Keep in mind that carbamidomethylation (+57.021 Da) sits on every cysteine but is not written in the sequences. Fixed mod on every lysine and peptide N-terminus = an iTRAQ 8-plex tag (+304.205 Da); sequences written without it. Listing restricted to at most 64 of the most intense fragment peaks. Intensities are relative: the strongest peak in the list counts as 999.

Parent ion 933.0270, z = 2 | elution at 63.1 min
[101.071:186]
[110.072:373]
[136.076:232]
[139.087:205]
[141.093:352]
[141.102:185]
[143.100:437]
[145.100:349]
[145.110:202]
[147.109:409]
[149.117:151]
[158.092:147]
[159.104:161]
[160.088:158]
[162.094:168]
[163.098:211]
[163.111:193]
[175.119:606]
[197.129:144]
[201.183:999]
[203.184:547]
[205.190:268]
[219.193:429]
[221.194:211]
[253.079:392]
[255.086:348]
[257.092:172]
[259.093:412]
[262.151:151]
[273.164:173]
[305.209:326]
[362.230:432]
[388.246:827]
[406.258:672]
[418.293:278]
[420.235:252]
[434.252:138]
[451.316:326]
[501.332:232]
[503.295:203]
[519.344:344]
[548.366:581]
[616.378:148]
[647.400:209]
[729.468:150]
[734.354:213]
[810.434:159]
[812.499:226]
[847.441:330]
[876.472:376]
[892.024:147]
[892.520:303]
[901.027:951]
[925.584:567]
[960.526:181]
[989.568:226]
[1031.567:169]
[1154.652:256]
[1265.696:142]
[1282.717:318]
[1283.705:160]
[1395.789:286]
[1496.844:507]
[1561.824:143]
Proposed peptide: TIQNDIM(+15.99)LLQLSR [99%]
PTMs: oxidation on M7
Bond coverage: 10 of 12
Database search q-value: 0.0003
Source protein: Cathepsin G (CTSG, P08311)
Location: 104-116
Protein's organism: Homo sapiens
Observed mass: 1864.039 Da
Residues the ladder does not order: N4-D5, Q10-L11
Interpreted peaks: 101.071: Imm-Q, 158.092: y1-NH3, 175.119: y1, 262.151: y2, 406.258: b1, 501.332: b2-H2O, 503.295: y4, 519.344: b2, 616.378: y5, 647.400: b3, 729.468: y6, 812.499: y7-CH4SO, 876.472: b5, 901.027: precursor-CH4SO^2, 925.584: y8-CH4SO, 989.568: b6, 1154.652: y10-CH4SO, 1282.717: y11-CH4SO, 1395.789: y12-CH4SO

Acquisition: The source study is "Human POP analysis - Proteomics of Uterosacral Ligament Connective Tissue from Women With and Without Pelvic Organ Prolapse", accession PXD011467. Biological source: Homo sapiens. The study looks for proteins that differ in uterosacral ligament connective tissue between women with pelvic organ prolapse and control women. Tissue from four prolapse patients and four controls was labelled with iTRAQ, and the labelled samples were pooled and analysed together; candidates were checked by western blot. Conditions of this sample: material: uterosacral ligament connective tissue. Peptides were generated by digestion with trypsin. The mass spectrometer was Q Exactive.